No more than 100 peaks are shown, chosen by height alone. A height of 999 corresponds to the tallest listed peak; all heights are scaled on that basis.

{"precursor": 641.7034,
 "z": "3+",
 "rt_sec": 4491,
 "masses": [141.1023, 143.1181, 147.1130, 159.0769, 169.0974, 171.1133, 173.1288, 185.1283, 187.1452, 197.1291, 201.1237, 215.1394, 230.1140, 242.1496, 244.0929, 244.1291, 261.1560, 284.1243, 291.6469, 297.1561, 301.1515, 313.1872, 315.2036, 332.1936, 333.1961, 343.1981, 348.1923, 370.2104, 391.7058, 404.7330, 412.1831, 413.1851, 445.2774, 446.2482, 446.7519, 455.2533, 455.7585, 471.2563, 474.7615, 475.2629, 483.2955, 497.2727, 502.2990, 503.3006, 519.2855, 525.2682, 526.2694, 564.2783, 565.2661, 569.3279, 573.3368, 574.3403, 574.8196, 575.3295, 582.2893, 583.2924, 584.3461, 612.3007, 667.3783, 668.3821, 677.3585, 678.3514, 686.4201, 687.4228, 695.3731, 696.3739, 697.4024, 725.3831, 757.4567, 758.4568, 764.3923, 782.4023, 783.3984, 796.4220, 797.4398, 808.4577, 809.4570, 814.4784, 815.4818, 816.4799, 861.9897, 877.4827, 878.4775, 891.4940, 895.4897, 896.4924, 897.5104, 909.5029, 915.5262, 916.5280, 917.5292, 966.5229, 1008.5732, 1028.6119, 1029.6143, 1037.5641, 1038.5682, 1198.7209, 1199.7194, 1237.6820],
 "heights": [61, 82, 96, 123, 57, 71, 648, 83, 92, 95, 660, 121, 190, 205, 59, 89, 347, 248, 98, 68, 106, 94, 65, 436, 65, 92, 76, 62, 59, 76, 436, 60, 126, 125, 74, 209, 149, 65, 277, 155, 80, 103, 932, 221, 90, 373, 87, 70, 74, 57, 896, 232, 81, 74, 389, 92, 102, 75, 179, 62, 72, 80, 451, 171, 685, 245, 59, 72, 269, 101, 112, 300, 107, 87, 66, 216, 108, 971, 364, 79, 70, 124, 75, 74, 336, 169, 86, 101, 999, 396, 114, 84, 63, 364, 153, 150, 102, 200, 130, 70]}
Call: VTPADQIGIITGALAGIANK
Reliability: high
Modifications: none
Molecular formula: C85H147N23O27
Precursor error: +2.4 ppm
Cleavages seen: 15 of 19
Taxon: Photorhabdus laumondii
Observed mass: 1922.088 Da
Order not fixed by the main ion series: V1-T2, P3-Q6
Matched peaks:
147.1130  y1
261.1560  y2
332.1936  y3
445.2774  y4
502.2990  y5
573.3368  y6
686.4201  y7
757.4567  y8
814.4784  y9
915.5262  y10
1028.6119  y11
1198.7209  y13
861.9897  y18²⁺
201.1237  b2
612.3007  b6
725.3831  b7
782.4023  b8
895.4897  b9
1008.5732  b10
1237.6820  b13
244.1291  y2-NH3
897.5104  y10-H2O
764.3923  b8-H2O
877.4827  b9-H2O
173.1288  a2
141.1023  int. PA-CO
143.1181  int. IG-CO
159.0769  int. TG
169.0974  int. PA
171.1133  int. IG
185.1283  int. AL
187.1452  int. IT-CO
197.1291  int. IT-H2O
215.1394  int. IT
230.1140  int. TGA
242.1496  int. QI
244.0929  int. DQ
284.1243  int. PAD
313.1872  int. GALA
343.1981  int. ITGA
412.1831  int. PADQ
525.2682  int. PADQI
582.2893  int. PADQIG
333.1961  y3 13C
413.1851  int. PADQ 13C
503.3006  y5 13C
526.2694  int. PADQI 13C
574.3403  y6 13C
583.2924  int. PADQIG 13C
687.4228  y7 13C
758.4568  y8 13C
783.3984  b8 13C
815.4818  y9 13C
816.4799  y9 13C2
878.4775  b9-H2O 13C
896.4924  b9 13C
916.5280  y10 13C
917.5292  y10 13C2
1029.6143  y11 13C
1199.7194  y13 13C

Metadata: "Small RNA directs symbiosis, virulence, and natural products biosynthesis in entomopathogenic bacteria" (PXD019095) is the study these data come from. The sample originates from Photorhabdus laumondii. The protease used was trypsin. Tandem mass spectra were obtained on Q Exactive.